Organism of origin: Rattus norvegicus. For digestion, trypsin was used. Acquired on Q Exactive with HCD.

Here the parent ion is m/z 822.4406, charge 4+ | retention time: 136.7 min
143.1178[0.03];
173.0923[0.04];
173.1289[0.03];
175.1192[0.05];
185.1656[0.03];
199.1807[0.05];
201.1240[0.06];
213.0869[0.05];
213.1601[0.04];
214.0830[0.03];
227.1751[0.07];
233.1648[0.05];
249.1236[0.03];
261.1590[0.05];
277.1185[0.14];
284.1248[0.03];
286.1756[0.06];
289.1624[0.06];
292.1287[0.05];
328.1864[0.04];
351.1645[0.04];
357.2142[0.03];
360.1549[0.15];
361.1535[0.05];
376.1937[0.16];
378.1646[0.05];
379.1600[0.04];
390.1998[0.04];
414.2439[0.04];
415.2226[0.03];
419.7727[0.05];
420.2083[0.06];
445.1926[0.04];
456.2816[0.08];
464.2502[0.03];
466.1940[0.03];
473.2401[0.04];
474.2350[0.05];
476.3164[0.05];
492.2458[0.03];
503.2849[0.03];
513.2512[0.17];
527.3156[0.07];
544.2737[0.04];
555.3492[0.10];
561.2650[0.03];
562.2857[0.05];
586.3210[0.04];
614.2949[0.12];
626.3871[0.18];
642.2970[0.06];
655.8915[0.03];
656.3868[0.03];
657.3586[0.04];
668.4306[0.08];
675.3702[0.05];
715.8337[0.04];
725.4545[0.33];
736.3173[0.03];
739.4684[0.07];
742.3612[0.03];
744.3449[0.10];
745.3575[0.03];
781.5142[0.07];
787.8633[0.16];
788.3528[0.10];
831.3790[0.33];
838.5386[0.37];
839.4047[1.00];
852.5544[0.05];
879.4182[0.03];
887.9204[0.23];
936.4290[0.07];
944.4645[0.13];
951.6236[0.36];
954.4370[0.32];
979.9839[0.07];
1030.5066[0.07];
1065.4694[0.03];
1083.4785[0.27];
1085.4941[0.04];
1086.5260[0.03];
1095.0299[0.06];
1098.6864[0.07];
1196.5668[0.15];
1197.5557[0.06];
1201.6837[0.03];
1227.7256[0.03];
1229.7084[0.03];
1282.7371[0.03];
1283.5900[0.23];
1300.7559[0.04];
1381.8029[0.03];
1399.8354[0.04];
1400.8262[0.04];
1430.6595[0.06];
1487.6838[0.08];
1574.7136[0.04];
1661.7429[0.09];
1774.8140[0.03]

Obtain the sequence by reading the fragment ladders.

A precursor at m/z 822.4406 with charge 4+ means a neutral mass of 3285.733 Da.

Reading the y ions from the C-terminus, with water plus a proton (19.018) as the start:
y1 175.1192: +156.1014 = R
y2 289.1624: +114.0432 = N
y3 376.1937: +87.0313 = S
y4 513.2512: +137.0575 = H
y5 614.2949: +101.0437 = T
y6 742.3612: +128.0663 = Q
y7 839.4047: +97.0435 = P
y8 954.4370: +115.0323 = D
y9 1083.4785: +129.0415 = E
y10 1196.5668: +113.0883 = L/I
y11 1283.5900: +87.0232 = S
y12 1430.6595: +147.0695 = F
y13 1487.6838: +57.0243 = G
y14 1574.7136: +87.0298 = S
y15 1661.7429: +87.0293 = S
y16 1774.8140: +113.0711 = L/I
Beyond the last y ion, up to the whole peptide (MH+): 1511.93 = residues not identified by this step

b series, read from the N-terminus, starting from a proton (1.007):
b ion 527.3156: +526.3083 = residues not identified by this step
b ion 626.3871: +99.0715 = V
b ion 725.4545: +99.0674 = V
b ion 838.5386: +113.0841 = L/I
b ion 951.6236: +113.0850 = L/I
b ion 1098.6864: +147.0628 = F
b ion 1227.7256: +129.0392 = E

Joining the ladders at b 1227.7256 and y 1774.8140: 285.21 = residues not identified by this step

Result: {526.3083}VVLLFE{285.21}LSSGFSLEDPQTHSNR, incomplete where a mass is shown. Any L could be I.

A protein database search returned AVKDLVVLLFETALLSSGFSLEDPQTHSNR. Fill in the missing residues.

The gap of 526.3083 is AVKDL, calculated 526.311.
The gap of 285.21 is TAL, calculated 285.169.
Peptide mass: 3285.725 Da (calculated).

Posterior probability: 0.99
Ion assignments:
a2: 143.1178
TA internal: 173.0923
LS-CO internal: 173.1289
y1: 175.1192
LV-CO internal: 185.1656
LL-CO internal: 199.1807
LS internal: 201.1240
DP internal: 213.0869
LV internal: 213.1601
LL internal: 227.1751
LF-CO internal: 233.1648
FE-CO internal: 249.1236
LF internal: 261.1590
FE internal: 277.1185
TAL internal: 286.1756
y2: 289.1624
SGF internal: 292.1287
DLV internal: 328.1864
KDL internal: 357.2142
FET-H2O internal: 360.1549
y3: 376.1937
FET internal: 378.1646
SSGF internal: 379.1600
LFE internal: 390.1998
b8²⁺: 419.7727
y7²⁺: 420.2083
SLED internal: 445.1926
VKDL internal: 456.2816
b9²⁺: 476.3164
LLFE internal: 503.2849
y4: 513.2512
b5: 527.3156
y5: 614.2949
b6: 626.3871
y11²⁺: 642.2970
b12-H2O²⁺: 655.8915
b12-NH3²⁺: 656.3868
y12²⁺: 715.8337
b7: 725.4545
y6: 742.3612
y13²⁺: 744.3449
y14²⁺: 787.8633
y15²⁺: 831.3790
b8: 838.5386
y7: 839.4047
y16-NH3²⁺: 879.4182
y16²⁺: 887.9204
y8-H2O: 936.4290
y17²⁺: 944.4645
b9: 951.6236
y8: 954.4370
y18²⁺: 979.9839
y19²⁺: 1030.5066
y9-H2O: 1065.4694
y9: 1083.4785
y20-NH3²⁺: 1086.5260
y20²⁺: 1095.0299
b10: 1098.6864
y10: 1196.5668
b11: 1227.7256
y11: 1283.5900
b13-H2O: 1381.8029
b13: 1399.8354
y12: 1430.6595
y13: 1487.6838
y14: 1574.7136
y15: 1661.7429
y16: 1774.8140